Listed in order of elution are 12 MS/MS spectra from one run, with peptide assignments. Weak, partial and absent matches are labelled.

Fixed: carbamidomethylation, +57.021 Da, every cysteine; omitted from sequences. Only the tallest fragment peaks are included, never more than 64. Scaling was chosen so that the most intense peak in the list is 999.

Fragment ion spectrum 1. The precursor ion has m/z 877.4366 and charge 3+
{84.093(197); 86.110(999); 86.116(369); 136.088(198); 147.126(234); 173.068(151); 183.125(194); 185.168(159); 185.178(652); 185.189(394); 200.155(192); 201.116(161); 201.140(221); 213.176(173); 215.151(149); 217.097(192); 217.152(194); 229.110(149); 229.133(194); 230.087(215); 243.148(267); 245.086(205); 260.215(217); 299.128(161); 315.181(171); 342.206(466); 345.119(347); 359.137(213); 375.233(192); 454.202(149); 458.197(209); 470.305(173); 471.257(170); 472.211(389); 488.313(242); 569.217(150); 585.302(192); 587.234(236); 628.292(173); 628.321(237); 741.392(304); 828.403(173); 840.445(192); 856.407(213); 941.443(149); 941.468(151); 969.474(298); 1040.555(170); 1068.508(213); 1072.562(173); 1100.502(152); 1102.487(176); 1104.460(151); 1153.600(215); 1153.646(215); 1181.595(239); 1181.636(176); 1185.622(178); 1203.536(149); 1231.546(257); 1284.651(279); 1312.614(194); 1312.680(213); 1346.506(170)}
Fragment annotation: 185.17 [a2], 375.23 [y3], 470.31 [y4-H2O], 471.26 [y8-NH3++], 488.31 [y4], 585.30 [y11-H2O++], 828.40 [b15-NH3++], 840.45 [b7], 1040.56 [a9], 1068.51 [b9], 1072.56 [y10], 1153.65 [a10], 1181.64 [b10], 1312.68 [b11]
Candidate: VIDENIRPMLMMDGGDLEILDIK [highly likely, 90%]

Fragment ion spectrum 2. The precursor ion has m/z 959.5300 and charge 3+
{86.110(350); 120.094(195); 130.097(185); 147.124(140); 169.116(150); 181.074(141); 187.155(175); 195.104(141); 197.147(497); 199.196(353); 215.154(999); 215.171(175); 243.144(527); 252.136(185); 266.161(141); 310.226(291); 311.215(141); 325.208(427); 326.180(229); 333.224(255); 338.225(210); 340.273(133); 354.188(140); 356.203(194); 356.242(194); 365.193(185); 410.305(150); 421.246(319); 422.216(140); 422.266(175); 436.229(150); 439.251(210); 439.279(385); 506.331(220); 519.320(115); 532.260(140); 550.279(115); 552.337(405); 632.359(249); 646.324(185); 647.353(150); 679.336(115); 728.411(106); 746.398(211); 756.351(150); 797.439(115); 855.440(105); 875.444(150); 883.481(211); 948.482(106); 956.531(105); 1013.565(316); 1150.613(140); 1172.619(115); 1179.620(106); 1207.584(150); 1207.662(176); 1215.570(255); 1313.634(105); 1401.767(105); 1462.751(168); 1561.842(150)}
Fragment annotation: 333.22 [y3], 356.20 [b3], 365.19 [y6-NH3++], 421.25 [y7-H2O++], 439.25 [b4-H2O], 552.34 [b5-H2O], 632.36 [y5], 728.41 [y6-H2O], 746.40 [y6], 855.44 [b16-NH3++], 956.53 [y8], 1013.57 [y9], 1150.61 [y10], 1179.62 [b22++], 1207.66 [y11], 1401.77 [y13]
Candidate: ELLTIIIQNPLNIGHGHGPLNLWSVK [highly likely, 90%]

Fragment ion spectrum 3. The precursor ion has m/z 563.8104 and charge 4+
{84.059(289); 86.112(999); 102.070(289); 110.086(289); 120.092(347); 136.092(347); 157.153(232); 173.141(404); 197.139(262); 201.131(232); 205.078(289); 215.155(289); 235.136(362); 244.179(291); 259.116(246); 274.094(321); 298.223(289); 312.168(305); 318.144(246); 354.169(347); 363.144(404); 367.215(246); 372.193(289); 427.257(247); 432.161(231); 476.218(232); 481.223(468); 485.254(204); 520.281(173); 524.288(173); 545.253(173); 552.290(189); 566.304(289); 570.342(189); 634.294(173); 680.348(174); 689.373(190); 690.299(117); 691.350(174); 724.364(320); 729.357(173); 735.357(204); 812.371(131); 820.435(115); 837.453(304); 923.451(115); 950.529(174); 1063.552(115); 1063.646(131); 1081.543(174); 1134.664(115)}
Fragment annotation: 274.09 [b3-H2O], 354.17 [y6-NH3++], 363.14 [b4], 427.26 [int EIAL], 476.22 [b5], 481.22 [int NQTH], 485.25 [int LEEI], 634.29 [b7], 724.36 [y6], 729.36 [b8-H2O], 820.44 [y7-NH3], 837.45 [y7], 950.53 [y8], 1063.65 [y9], 1134.66 [y10]
Candidate: M[Oxidation]GSALASLEEIALILNQTHPK [highly likely, 90%]

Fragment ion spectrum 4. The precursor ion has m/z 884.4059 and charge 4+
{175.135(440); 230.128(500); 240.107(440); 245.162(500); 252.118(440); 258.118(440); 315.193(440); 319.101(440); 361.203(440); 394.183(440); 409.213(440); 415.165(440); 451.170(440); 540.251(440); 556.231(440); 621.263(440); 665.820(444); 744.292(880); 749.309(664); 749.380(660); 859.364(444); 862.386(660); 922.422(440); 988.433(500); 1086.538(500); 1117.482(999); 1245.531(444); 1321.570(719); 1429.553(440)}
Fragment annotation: 621.26 [y5], 744.29 [b6], 749.31 [y6], 862.39 [y7], 988.43 [b8], 1086.54 [y9-NH3], 1117.48 [b9], 1245.53 [b10]
Candidate: DNETFHLMEQLATQGAEANISMQLIQMEGER [about even, 60%]

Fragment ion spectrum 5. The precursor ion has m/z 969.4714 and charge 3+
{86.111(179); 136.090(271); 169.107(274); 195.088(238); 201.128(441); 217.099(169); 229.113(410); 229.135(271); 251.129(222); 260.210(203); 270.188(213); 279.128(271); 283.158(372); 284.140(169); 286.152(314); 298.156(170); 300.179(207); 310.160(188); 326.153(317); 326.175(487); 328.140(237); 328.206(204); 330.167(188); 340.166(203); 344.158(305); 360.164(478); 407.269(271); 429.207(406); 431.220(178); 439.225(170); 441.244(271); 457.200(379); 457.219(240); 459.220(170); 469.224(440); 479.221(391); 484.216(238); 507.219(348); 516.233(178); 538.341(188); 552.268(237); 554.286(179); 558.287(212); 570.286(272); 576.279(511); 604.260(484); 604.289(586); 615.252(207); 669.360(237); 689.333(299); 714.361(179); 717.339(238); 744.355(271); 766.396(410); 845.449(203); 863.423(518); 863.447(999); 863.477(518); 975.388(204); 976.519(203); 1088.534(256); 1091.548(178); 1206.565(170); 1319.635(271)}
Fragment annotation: 407.27 [y3], 484.22 [b5-H2O], 669.36 [y5], 714.36 [b7], 766.40 [y6], 863.45 [y7], 976.52 [y8], 1088.53 [y18-NH3++], 1091.55 [y9], 1206.57 [y10], 1319.64 [y11]
Candidate: GVETDLVEIPANWYLDDLPPMMFIK [highly likely, 90%]

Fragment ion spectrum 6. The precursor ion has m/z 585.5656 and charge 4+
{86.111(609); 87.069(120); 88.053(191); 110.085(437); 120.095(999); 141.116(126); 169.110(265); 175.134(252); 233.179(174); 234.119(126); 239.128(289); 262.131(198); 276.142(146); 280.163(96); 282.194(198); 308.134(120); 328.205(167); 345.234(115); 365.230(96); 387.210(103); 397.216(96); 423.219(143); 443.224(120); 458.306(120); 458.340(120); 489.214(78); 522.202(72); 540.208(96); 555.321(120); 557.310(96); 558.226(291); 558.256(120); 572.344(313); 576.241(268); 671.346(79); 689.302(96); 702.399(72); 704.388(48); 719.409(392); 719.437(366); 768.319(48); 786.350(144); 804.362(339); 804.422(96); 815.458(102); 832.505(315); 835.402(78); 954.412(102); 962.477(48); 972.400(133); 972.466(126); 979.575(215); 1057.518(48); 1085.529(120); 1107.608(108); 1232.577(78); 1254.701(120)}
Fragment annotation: 308.13 [b3-H2O], 328.21 [y3-NH3], 345.23 [y3], 458.31 [y4], 489.21 [b4], 555.32 [y5-NH3], 557.31 [int PAIFQ], 558.23 [b5-H2O], 572.34 [y5], 576.24 [b5], 689.30 [b6], 702.40 [y6-NH3], 719.41 [y6], 786.35 [b7-H2O], 804.36 [b7], 815.46 [y7-NH3], 832.51 [y7], 954.41 [b9-H2O], 972.47 [b9], 979.58 [y8], 1057.52 [a10], 1085.53 [b10], 1107.61 [y9], 1232.58 [b11], 1254.70 [y10]
Candidate: HTSYSLDPAIFQFLFNLGIR [almost certain, 99%]

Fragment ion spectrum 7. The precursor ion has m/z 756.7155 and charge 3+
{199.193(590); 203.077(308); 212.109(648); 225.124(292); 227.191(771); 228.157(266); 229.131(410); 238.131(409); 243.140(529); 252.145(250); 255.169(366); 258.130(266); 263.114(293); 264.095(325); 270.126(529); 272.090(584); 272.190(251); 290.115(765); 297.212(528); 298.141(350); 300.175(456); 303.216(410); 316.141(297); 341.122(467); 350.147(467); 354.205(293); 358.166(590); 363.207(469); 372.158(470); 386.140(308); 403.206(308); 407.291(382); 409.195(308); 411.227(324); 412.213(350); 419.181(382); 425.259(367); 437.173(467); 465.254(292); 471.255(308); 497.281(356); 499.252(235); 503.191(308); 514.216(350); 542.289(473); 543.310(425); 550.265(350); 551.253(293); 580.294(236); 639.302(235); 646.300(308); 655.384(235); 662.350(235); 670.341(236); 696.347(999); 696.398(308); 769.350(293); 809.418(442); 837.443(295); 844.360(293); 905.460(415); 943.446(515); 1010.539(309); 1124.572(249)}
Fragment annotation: 542.29 [b4], 655.38 [b5], 696.35 [y6], 809.42 [y7], 1124.57 [y10]
Candidate: LLEWLDNEMDSLISSDFLK [highly likely, 85%]

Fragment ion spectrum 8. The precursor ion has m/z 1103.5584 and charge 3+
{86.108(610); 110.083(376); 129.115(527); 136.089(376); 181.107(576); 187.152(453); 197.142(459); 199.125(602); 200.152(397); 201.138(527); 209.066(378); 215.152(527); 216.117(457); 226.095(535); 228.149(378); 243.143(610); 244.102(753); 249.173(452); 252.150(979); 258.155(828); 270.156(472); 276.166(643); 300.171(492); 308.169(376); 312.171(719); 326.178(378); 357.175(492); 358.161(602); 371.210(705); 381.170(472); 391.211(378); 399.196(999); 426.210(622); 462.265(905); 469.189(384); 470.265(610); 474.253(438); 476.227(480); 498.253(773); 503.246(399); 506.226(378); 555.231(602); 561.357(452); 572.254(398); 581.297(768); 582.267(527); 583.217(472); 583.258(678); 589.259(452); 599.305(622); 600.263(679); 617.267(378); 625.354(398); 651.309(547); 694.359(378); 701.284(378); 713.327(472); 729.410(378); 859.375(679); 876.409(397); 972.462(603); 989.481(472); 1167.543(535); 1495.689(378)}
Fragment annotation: 243.14 [b2], 276.17 [y2], 357.18 [b3], 462.27 [y4], 469.19 [b4-NH3], 498.25 [int PTAEV], 506.23 [int LYND], 582.27 [b5-H2O], 583.22 [b5-NH3], 599.31 [int PTAEVT], 600.26 [b5], 713.33 [b6], 859.38 [b7-NH3], 876.41 [b7], 972.46 [b8-NH3], 989.48 [b8], 1167.54 [y10]
Candidate: IENENLYLIPTAEVTLTNLYNDTIVSVEK [highly likely, 90%]

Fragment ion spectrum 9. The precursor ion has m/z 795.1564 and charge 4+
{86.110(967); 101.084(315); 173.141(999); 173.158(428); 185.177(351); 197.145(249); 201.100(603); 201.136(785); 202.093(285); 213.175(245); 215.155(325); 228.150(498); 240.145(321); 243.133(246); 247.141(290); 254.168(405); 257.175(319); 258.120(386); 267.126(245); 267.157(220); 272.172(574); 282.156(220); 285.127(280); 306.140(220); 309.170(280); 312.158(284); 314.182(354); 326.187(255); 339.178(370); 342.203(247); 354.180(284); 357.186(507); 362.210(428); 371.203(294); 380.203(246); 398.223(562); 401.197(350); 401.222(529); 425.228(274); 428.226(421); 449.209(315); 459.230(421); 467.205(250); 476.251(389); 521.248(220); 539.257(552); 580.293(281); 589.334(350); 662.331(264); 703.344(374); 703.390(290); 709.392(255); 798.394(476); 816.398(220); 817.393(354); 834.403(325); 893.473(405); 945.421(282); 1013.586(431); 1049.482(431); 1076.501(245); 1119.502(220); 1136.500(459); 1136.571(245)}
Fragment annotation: 362.21 [y3], 401.20 [b4], 449.21 [int STIM[Oxidation]], 459.23 [y4-NH3], 476.25 [y4], 589.33 [y5], 703.39 [y6], 798.39 [b8-H2O], 816.40 [b8], 817.39 [y7-NH3], 834.40 [y7], 945.42 [y8-NH3], 1049.48 [y9], 1076.50 [b10], 1119.50 [y10-NH3], 1136.57 [y10]
Candidate: SLAEINSTIM[Oxidation]VIVQEINAVSSQMNLNSQK [highly likely, 90%]

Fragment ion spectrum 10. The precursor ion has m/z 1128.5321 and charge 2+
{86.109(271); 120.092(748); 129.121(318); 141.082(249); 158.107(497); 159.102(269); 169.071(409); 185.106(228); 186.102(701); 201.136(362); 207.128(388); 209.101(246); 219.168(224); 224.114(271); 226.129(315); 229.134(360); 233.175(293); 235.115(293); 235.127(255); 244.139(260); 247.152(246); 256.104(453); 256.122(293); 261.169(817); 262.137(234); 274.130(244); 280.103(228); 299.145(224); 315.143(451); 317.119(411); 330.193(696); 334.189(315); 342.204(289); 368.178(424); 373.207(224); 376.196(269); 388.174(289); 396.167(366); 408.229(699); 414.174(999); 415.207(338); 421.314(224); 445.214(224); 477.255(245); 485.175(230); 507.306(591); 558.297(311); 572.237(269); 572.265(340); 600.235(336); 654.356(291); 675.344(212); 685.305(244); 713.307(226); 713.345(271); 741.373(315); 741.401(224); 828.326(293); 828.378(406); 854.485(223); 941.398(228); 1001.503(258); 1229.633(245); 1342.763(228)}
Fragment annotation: 244.14 [y2-NH3], 315.14 [b3], 408.23 [y3], 507.31 [y4], 654.36 [y5], 741.40 [y6], 854.49 [y7], 1229.63 [y10], 1342.76 [y11]
Candidate: NAEPSGGDWLDIFLSFVFNK [highly likely, 90%]

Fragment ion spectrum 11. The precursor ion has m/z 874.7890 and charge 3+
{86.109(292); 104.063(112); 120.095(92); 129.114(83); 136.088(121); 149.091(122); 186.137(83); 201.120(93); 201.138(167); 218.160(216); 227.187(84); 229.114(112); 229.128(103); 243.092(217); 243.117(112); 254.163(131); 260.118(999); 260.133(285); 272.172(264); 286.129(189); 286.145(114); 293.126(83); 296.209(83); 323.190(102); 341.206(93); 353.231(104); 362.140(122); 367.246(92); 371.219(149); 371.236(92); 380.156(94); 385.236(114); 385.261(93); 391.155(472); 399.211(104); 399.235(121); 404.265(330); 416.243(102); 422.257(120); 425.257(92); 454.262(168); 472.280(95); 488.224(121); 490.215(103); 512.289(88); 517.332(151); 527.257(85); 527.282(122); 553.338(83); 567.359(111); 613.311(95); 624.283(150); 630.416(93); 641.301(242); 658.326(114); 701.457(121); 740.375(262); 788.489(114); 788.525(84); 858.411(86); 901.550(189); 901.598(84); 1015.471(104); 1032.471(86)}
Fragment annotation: 201.12 [y2-NH3], 391.16 [b3], 490.22 [b4], 517.33 [y5], 630.42 [y6], 701.46 [y7], 788.49 [y8], 901.55 [y9]
Candidate: MQMVPMGLQNVYESIISAILSVAK [highly likely, 90%]

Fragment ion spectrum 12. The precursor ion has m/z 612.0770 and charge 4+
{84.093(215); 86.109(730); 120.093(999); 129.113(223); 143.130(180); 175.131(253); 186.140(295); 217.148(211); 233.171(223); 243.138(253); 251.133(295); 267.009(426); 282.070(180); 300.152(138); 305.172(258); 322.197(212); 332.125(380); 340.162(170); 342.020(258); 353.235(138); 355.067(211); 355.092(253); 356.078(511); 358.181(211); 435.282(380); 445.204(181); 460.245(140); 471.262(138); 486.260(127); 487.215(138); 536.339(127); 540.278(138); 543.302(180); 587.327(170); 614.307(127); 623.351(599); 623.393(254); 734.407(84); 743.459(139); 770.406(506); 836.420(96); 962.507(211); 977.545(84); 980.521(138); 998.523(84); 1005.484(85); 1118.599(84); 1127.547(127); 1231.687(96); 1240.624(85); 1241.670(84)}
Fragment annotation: 129.11 [imm R], 305.17 [y2-NH3], 322.20 [y2], 435.28 [y3], 445.20 [b4], 486.26 [int KLED], 536.34 [y4], 540.28 [b5-H2O], 623.35 [y5], 770.41 [y6], 980.52 [y8-H2O], 998.52 [y8], 1127.55 [y9], 1240.62 [y10]
Candidate: SDELLFMLAGKLEDIFSTLFR [highly likely, 90%]

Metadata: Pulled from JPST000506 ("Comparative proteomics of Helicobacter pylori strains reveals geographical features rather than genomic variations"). The study profiles the whole proteomes of 7 Helicobacter pylori strains by LC-MS/MS. It searches the data against a non-redundant tryptic peptide database built from 52 sequenced H. pylori genomes, so that strains without a sequenced genome can also be analysed. Strains are clustered by proteome profile and compared with genome-based clustering, and phosphorylation sites are identified. Cleavage enzyme: trypsin.